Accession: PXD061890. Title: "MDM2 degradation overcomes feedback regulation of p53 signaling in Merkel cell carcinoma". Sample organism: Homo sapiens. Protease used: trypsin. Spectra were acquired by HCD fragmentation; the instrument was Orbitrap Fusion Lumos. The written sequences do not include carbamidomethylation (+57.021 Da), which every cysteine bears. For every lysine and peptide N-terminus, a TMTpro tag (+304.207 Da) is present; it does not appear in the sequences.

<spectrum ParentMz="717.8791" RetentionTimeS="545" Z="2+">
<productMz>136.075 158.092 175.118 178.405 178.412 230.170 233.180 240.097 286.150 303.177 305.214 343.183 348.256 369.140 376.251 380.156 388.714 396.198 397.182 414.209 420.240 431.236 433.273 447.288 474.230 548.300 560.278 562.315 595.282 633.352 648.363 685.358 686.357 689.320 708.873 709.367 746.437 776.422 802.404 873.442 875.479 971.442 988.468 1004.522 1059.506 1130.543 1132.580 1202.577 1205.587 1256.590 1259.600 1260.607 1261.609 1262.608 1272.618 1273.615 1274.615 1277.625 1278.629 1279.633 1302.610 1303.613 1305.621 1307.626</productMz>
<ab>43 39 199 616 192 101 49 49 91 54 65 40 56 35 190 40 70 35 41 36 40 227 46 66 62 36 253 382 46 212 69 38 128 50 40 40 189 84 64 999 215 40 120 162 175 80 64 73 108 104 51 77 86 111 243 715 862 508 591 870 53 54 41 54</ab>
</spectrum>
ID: AADALEEQQR [0.99]
PTMs: only the fixed ones | Formula: C53[13C]7H100N16[15N]2O22 | Calculated monoisotopic mass: 1433.7435 Da | Precursor mass error: +0.1 ppm | Bonds covered: 9 of 9 | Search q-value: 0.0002 | Taxon: Homo sapiens | Order not fixed by the main ion series: none
Ion assignments: y1-NH3+ at 158.092, y1+ at 175.118, y2-NH3+ at 286.150, y2+ at 303.177, cleaved tag at 305.214, a1+ at 348.256, b1+ at 376.251, y3-NH3+ at 414.209, y3+ at 431.236, b2+ at 447.288, y4+ at 560.278, b3+ at 562.315, b4+ at 633.352, y5+ at 689.320, precursor-H2O++ at 708.873, precursor-NH3++ at 709.367, b5+ at 746.437, y6+ at 802.404, y7+ at 873.442, b6+ at 875.479, y8-NH3+ at 971.442, y8+ at 988.468, b7+ at 1004.522, y9+ at 1059.506, b8+ at 1132.580